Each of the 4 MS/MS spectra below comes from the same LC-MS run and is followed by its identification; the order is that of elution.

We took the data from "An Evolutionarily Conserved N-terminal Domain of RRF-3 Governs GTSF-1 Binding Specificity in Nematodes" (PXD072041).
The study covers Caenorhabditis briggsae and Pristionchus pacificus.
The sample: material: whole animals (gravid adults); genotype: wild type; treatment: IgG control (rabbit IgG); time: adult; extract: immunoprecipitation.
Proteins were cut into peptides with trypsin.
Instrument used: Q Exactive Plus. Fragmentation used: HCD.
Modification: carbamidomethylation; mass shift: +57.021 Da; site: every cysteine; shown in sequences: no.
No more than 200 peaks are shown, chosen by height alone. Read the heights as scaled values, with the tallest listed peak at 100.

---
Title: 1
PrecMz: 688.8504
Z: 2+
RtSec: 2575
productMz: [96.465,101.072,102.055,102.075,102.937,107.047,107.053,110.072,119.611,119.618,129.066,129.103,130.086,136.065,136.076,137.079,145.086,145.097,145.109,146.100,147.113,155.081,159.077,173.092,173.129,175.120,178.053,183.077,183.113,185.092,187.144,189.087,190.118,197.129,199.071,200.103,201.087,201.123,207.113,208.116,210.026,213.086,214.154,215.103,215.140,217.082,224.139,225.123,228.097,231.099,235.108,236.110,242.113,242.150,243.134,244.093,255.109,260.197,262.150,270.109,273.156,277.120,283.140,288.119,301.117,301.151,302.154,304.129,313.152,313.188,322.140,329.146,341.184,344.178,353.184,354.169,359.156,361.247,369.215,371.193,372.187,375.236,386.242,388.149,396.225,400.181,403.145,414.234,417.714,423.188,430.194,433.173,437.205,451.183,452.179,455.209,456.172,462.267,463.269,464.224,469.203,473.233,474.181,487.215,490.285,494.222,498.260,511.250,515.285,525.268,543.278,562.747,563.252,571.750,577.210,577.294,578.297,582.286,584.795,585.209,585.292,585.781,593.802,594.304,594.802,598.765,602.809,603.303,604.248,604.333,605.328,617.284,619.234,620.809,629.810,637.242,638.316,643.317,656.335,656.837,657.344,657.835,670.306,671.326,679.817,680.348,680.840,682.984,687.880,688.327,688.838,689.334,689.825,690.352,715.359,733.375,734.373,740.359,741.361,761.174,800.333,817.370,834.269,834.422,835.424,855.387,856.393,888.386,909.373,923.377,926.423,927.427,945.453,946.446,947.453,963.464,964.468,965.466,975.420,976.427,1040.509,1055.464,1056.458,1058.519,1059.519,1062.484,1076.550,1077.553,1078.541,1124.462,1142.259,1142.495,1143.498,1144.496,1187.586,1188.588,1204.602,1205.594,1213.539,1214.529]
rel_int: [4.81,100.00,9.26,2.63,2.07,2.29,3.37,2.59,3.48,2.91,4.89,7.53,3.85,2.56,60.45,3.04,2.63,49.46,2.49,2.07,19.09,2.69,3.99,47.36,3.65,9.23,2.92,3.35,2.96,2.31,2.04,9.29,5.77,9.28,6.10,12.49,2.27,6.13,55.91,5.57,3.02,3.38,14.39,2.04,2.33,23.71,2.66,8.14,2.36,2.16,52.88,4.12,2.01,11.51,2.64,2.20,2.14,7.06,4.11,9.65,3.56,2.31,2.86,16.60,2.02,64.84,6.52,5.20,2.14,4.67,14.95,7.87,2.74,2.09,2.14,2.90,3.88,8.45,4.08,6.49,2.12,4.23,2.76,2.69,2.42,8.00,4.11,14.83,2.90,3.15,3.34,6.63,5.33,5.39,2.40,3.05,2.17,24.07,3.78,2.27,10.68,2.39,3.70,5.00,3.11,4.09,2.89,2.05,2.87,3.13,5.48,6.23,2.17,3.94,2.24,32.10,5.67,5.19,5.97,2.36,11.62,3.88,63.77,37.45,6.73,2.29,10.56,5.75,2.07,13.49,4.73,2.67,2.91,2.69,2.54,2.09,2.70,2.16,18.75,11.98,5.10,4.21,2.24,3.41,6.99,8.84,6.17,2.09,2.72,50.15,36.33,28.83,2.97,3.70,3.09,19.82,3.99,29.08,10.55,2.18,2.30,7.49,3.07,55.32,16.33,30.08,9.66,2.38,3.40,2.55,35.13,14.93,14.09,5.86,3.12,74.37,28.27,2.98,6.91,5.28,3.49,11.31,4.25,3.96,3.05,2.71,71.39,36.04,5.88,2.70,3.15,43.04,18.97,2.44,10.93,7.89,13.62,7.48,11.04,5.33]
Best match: TAQLETENETLK
Match confidence: very strong
Peak labels: 147.11 -> y1, 260.20 -> y2, 361.25 -> y3, 490.29 -> y4, 604.33 -> y5, 733.38 -> y6, 834.42 -> y7, 417.71 -> y7++, 963.46 -> y8, 1076.55 -> y9, 1204.60 -> y10, 602.81 -> y10++, 173.09 -> b2, 301.15 -> b3, 414.23 -> b4, 543.28 -> b5, 129.10 -> y1-H2O, 130.09 -> y1-NH3, 715.36 -> y6-H2O, 945.45 -> y8-H2O, 473.23 -> y8-H2O++, 1187.59 -> y10-NH3, 593.80 -> y10-H2O++, 629.81 -> y11-NH3++, 155.08 -> b2-H2O, 283.14 -> b3-H2O, 396.23 -> b4-H2O, 525.27 -> b5-H2O, 145.10 -> a2, 273.16 -> a3, 386.24 -> a4, 515.29 -> a5, 187.14 -> internal-TL-CO, 197.13 -> internal-TL-H2O, 200.10 -> internal-AQ, 213.09 -> internal-ET-H2O, 214.15 -> internal-QL-CO, 215.14 -> internal-TL, 225.12 -> internal-LE-H2O, 231.10 -> internal-ET, 242.15 -> internal-QL, 243.13 -> internal-LE, 244.09 -> internal-EN, 313.19 -> internal-AQL, 353.18 -> internal-QLE-H2O, 371.19 -> internal-QLE, 474.18 -> internal-ETEN, 101.07 -> imm(Q), 102.06 -> imm(E), 102.08 -> imm(Q) isotope, 146.10 -> a2 isotope, 302.15 -> b3 isotope, 594.30 -> y10-H2O++ isotope, 594.80 -> y10-H2O++ 2nd isotope, 734.37 -> y6 isotope, 835.42 -> y7 isotope, 964.47 -> y8 isotope, 965.47 -> y8 2nd isotope, 1077.55 -> y9 isotope, 1188.59 -> y10-NH3 isotope

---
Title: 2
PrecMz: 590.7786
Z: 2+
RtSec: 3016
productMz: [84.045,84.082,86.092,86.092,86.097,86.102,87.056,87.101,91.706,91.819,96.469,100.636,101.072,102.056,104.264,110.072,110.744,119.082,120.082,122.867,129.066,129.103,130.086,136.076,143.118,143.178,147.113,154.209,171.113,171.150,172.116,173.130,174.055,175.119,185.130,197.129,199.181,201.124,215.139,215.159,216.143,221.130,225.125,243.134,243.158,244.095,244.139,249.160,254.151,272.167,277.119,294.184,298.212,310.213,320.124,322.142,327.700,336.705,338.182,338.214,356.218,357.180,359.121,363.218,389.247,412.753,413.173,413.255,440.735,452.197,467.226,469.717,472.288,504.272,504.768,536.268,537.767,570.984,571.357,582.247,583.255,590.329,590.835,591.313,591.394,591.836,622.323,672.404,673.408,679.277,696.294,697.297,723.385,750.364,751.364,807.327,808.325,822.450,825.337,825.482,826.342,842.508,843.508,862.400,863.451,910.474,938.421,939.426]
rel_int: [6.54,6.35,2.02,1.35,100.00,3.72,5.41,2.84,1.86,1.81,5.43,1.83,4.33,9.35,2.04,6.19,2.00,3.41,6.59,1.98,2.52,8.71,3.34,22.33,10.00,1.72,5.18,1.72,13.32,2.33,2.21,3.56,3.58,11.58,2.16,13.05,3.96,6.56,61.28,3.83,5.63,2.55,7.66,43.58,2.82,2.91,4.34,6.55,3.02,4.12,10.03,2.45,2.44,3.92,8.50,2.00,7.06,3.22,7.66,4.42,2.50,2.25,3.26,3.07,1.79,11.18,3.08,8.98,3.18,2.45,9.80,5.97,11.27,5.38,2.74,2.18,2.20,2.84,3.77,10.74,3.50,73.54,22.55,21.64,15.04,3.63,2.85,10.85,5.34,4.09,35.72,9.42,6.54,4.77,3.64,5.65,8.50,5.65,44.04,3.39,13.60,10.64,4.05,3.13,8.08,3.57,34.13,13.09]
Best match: ELLENDEYR
Match confidence: very strong
Peak labels: 175.12 -> y1, 338.18 -> y2, 467.23 -> y3, 582.25 -> y4, 696.29 -> y5, 825.34 -> y6, 413.17 -> y6++, 938.42 -> y7, 469.72 -> y7++, 243.13 -> b2, 356.22 -> b3, 807.33 -> y6-H2O, 225.13 -> b2-H2O, 102.06 -> a1, 215.14 -> a2, 244.10 -> internal-EN, 359.12 -> internal-END, 84.05 -> imm(E-H2O), 86.10 -> imm(L/I), 87.06 -> imm(N), 136.08 -> imm(Y), 87.10 -> imm(L/I) isotope, 216.14 -> a2 isotope, 244.14 -> b2 isotope, 583.26 -> y4 isotope, 697.30 -> y5 isotope, 826.34 -> y6 isotope, 939.43 -> y7 isotope

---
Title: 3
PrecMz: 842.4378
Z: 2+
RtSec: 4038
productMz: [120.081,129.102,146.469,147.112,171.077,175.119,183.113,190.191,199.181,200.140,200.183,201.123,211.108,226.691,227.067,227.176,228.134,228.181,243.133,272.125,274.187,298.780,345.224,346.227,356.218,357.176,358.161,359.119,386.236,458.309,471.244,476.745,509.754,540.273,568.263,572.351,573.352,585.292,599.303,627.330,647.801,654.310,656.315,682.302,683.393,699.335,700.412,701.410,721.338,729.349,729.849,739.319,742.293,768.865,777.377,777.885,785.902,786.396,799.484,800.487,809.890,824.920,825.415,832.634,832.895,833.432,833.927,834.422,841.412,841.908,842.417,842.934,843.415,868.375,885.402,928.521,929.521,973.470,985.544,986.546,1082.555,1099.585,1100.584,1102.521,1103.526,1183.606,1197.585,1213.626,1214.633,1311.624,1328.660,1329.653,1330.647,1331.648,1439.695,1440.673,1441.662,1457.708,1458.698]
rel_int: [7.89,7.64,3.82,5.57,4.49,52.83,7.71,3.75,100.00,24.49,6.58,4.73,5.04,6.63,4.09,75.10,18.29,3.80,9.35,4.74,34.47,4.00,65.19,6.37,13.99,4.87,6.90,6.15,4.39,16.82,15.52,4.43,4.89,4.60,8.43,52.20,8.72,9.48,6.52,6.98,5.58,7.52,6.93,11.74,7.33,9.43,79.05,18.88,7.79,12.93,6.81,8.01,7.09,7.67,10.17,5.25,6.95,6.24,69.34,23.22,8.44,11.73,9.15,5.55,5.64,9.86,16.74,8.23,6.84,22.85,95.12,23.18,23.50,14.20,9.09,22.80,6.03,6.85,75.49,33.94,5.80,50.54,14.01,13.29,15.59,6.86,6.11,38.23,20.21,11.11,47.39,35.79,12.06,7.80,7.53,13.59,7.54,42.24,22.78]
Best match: LLEDNNGEVQNLAVR
Match confidence: very strong
Peak labels: 175.12 -> y1, 274.19 -> y2, 345.22 -> y3, 458.31 -> y4, 572.35 -> y5, 700.41 -> y6, 799.48 -> y7, 928.52 -> y8, 985.54 -> y9, 1099.59 -> y10, 1213.63 -> y11, 1328.66 -> y12, 1457.71 -> y13, 729.35 -> y13++, 785.90 -> y14++, 227.18 -> b2, 356.22 -> b3, 471.24 -> b4, 585.29 -> b5, 699.34 -> b6, 885.40 -> b8, 683.39 -> y6-NH3, 1082.56 -> y10-NH3, 1311.62 -> y12-NH3, 656.32 -> y12-NH3++, 1439.70 -> y13-H2O, 1440.67 -> y13-NH3, 777.38 -> y14-NH3++, 568.26 -> b5-NH3, 682.30 -> b6-NH3, 739.32 -> b7-NH3, 868.38 -> b8-NH3, 199.18 -> a2, 833.43 -> precursor-H2O++, 833.93 -> precursor-NH3++, 200.14 -> internal-VQ-CO, 228.13 -> internal-VQ, 243.13 -> internal-LE, 357.18 -> internal-EVQ, 358.16 -> internal-LED, 359.12 -> internal-EDN, 200.18 -> a2 isotope, 228.18 -> b2 isotope, 346.23 -> y3 isotope, 573.35 -> y5 isotope, 701.41 -> y6 isotope, 729.85 -> y13++ isotope, 777.89 -> y14-NH3++ isotope, 800.49 -> y7 isotope, 834.42 -> precursor-NH3++ isotope, 929.52 -> y8 isotope, 986.55 -> y9 isotope, 1100.58 -> y10 isotope, 1214.63 -> y11 isotope, 1329.65 -> y12 isotope, 1330.65 -> y12 2nd isotope, 1331.65 -> y12 3rd isotope, 1458.70 -> y13 isotope

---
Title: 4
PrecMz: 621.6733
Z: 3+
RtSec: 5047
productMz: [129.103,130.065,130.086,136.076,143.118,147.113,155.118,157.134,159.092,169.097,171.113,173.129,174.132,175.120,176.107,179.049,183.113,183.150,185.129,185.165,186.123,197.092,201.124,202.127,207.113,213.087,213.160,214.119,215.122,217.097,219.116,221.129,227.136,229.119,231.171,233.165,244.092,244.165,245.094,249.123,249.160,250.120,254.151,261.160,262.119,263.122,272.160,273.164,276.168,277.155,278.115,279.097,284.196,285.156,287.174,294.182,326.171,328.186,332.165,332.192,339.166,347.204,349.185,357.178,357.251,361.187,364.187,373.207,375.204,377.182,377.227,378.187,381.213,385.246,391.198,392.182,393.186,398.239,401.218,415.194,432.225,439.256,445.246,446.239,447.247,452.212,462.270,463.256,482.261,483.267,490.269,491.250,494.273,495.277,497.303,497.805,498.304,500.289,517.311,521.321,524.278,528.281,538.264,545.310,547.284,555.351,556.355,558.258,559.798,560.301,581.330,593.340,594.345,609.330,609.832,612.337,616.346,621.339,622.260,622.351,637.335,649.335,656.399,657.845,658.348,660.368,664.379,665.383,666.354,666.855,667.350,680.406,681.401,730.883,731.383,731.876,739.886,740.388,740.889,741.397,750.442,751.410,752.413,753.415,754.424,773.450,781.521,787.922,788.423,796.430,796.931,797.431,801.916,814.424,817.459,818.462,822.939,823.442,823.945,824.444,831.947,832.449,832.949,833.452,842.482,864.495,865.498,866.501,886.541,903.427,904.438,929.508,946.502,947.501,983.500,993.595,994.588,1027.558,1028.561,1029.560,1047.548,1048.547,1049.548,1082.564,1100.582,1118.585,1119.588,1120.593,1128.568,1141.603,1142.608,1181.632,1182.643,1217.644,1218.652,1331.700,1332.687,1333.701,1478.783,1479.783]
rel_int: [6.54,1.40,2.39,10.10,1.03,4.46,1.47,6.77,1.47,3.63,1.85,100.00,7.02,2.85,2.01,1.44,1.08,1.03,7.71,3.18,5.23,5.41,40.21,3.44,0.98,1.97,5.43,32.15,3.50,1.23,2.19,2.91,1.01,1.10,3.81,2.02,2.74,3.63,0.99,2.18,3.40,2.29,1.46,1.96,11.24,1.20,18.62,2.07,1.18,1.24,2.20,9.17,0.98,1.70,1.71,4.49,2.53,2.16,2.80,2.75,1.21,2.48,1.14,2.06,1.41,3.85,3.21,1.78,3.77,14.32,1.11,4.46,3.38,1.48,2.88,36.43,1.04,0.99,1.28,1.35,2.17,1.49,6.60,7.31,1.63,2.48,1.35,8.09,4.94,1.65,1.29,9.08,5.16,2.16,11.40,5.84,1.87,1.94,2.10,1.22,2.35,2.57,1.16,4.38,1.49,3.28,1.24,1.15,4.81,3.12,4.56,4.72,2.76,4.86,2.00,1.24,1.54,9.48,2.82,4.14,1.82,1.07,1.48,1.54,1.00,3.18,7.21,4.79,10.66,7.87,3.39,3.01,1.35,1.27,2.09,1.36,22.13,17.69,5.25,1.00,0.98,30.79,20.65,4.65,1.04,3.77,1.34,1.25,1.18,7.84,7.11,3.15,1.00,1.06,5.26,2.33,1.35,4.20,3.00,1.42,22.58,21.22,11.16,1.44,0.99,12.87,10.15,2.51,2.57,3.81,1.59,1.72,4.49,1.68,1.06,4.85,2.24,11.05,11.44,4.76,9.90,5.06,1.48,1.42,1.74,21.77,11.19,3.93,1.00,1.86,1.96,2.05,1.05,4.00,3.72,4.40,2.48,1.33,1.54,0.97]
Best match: TVALFNVATEHVVTSFK
Match confidence: very strong
Peak labels: 147.11 -> y1, 294.18 -> y2, 381.21 -> y3, 482.26 -> y4, 581.33 -> y5, 817.46 -> y7, 946.50 -> y8, 1047.55 -> y9, 524.28 -> y9++, 1118.59 -> y10, 559.80 -> y10++, 1217.64 -> y11, 609.33 -> y11++, 1331.70 -> y12, 666.35 -> y12++, 739.89 -> y13++, 796.43 -> y14++, 831.95 -> y15++, 201.12 -> b2, 272.16 -> b3, 385.25 -> b4, 129.10 -> y1-H2O, 130.09 -> y1-NH3, 276.17 -> y2-H2O, 277.16 -> y2-NH3, 364.19 -> y3-NH3, 332.19 -> y6-NH3++, 1100.58 -> y10-H2O, 657.85 -> y12-NH3++, 730.88 -> y13-H2O++, 787.92 -> y14-NH3++, 822.94 -> y15-H2O++, 823.44 -> y15-NH3++, 183.11 -> b2-H2O, 254.15 -> b3-H2O, 173.13 -> a2, 244.17 -> a3, 357.25 -> a4, 143.12 -> internal-VA-CO, 157.13 -> internal-AL-CO, 171.11 -> internal-VA, 185.13 -> internal-AL, 186.12 -> internal-NV-CO, 214.12 -> internal-NV, 233.17 -> internal-LF-CO, 261.16 -> internal-LF, 262.12 -> internal-FN, 284.20 -> internal-VAL, 285.16 -> internal-NVA, 361.19 -> internal-FNV, 375.20 -> internal-LFN, 432.23 -> internal-FNVA, 446.24 -> internal-ALFN, 174.13 -> a2 isotope, 202.13 -> b2 isotope, 215.12 -> internal-NV isotope, 263.12 -> internal-FN isotope, 273.16 -> b3 isotope, 483.27 -> y4 isotope, 560.30 -> y10++ isotope, 609.83 -> y11++ isotope, 658.35 -> y12-NH3++ isotope, 666.86 -> y12++ isotope, 667.35 -> y12++ 2nd isotope, 731.38 -> y13-H2O++ isotope, 740.39 -> y13++ isotope, 740.89 -> y13++ 2nd isotope, 741.40 -> y13++ 3rd isotope, 788.42 -> y14-NH3++ isotope, 796.93 -> y14++ isotope, 797.43 -> y14++ 2nd isotope, 818.46 -> y7 isotope, 823.95 -> y15-NH3++ isotope, 824.44 -> y15-NH3++ 2nd isotope, 832.45 -> y15++ isotope, 832.95 -> y15++ 2nd isotope, 833.45 -> y15++ 3rd isotope, 947.50 -> y8 isotope, 1048.55 -> y9 isotope, 1049.55 -> y9 2nd isotope, 1119.59 -> y10 isotope, 1120.59 -> y10 2nd isotope, 1218.65 -> y11 isotope